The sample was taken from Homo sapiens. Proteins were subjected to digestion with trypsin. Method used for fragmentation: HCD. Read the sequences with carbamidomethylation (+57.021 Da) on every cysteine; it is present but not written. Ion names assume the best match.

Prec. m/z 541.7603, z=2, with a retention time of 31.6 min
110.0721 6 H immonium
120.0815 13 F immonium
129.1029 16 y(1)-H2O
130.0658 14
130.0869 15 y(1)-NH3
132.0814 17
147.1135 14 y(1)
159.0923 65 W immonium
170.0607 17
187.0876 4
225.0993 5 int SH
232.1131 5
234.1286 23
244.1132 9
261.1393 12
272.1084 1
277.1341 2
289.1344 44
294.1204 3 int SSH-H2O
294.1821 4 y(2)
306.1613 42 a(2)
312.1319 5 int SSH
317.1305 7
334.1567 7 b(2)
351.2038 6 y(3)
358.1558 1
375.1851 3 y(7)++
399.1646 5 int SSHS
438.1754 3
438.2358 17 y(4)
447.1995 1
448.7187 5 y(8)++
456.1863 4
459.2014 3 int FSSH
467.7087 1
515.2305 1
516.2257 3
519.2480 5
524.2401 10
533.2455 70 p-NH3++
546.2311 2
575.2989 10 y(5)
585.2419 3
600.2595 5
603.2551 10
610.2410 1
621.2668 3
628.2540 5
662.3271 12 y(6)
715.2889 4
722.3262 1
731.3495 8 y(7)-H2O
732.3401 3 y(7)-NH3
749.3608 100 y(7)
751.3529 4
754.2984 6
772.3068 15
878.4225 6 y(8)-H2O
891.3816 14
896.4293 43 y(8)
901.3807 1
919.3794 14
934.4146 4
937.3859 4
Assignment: WFSSHSGFK (confidence 0.99)
PTMs: none | Formula: C52H67N13O13 | Mass error: +7.3 ppm | Protein's organism: Homo sapiens | Neutral mass: 1081.506 Da | Residues whose order the peaks leave open: none